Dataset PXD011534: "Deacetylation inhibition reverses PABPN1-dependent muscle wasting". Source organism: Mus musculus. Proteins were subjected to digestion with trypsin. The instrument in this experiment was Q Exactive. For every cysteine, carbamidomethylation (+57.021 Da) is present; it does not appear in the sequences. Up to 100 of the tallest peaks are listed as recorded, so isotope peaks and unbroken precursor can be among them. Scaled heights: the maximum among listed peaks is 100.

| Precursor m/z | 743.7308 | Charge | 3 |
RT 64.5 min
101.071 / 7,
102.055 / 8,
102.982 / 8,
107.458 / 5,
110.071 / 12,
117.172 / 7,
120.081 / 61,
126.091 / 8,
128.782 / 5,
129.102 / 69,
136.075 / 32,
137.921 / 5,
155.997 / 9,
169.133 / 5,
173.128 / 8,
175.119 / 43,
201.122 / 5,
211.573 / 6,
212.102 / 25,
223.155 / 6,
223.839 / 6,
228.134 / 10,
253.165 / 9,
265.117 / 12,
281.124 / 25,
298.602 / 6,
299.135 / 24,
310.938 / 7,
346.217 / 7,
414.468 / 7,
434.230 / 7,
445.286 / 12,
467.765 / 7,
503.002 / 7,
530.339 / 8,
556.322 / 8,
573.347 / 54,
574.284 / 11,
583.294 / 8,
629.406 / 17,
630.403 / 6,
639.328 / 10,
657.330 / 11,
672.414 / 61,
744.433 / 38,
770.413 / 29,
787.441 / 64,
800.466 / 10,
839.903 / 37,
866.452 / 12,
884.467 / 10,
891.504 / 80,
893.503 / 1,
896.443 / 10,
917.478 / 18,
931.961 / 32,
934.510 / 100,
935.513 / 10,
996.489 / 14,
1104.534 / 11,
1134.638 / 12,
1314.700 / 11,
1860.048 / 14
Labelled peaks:
175.119,y1 +R
346.217,y2 +K(carb)
445.286,y3 +V
573.347,y4 +Q
672.414,y5 +V
787.441,y6 +D
934.510,y7 +F
467.765,y7(2+)
1134.638,y9 +SL
657.330,b5
770.413,b6 +I
884.467,b7 +N
556.322,y4-17
917.478,y7-17
639.328,b5-18
866.452,b7-18
434.230,b7-17(2+)
583.294,b10-17(2+)
102.055,a1
265.117,a2
173.128,int. SL-28
201.122,int. SL
212.102,int. NP
228.134,int. IN
281.124,int. PNS-18
299.135,int. PNS
101.071,imm. Q
110.071,imm. H
120.081,imm. F
136.075,imm. Y
935.513,y7 13C
Sequence: EYKVHINPNSLFDVQVK(carb)R, 90%
Modified residues: carbamylation on K17; Formula: C100H157N29O29; Theoretical neutral mass: 2228.1702 Da; Mass error: +0.2 ppm; Backbone bonds with an ion: 11 of 17; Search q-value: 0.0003; Stretches of unproven order: E1-H5, P8-N9, S10-L11